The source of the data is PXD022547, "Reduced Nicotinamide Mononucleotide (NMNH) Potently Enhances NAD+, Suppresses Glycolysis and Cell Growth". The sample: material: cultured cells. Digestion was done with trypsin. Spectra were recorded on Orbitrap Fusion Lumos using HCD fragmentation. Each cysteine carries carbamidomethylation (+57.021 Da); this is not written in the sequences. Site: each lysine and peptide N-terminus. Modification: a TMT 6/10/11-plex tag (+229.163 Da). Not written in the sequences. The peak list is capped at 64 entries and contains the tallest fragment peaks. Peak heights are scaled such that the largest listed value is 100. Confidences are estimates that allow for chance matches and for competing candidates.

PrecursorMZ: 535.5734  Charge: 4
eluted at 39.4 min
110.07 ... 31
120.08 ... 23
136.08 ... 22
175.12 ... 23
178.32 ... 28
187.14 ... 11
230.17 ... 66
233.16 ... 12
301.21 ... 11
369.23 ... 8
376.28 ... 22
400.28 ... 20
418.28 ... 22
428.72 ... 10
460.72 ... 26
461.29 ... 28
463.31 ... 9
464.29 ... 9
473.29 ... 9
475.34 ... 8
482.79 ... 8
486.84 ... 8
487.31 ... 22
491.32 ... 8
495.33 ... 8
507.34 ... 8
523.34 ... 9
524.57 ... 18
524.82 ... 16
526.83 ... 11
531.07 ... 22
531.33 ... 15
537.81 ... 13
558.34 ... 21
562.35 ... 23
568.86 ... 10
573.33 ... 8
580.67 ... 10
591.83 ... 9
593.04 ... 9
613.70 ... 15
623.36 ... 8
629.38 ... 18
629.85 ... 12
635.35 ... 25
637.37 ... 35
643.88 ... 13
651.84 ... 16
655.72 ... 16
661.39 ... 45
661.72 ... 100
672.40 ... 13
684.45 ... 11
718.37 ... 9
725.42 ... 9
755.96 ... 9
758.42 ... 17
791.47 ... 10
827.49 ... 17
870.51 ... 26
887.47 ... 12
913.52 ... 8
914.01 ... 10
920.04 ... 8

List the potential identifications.
AVSAAEEVKTYKR, probability 99%

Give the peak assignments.
175.12 [y1], 418.28 [y6^3], 461.29 [y7^3], 791.47 [y9^2], 870.51 [y11^2], 580.67 [y11^3], 920.04 [y12^2], 613.70 [y12^3], 301.21 [b1], 400.28 [b2], 487.31 [b3], 558.34 [b4], 629.38 [b5], 758.42 [b6], 887.47 [b7], 672.40 [b9^2], 655.72 [b12^3], 568.86 [y5-NH3^2], 531.07 [parent-H2O^4], 136.08 [Y immonium], 230.17 [intact tag]

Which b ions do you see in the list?
b1, b2, b3, b4, b5, b6, b7, b9 and b12.

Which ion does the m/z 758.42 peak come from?
The peak at m/z 758.42 is the ion b6, which here means the first 6 residues (AVSAAE), charge 1+.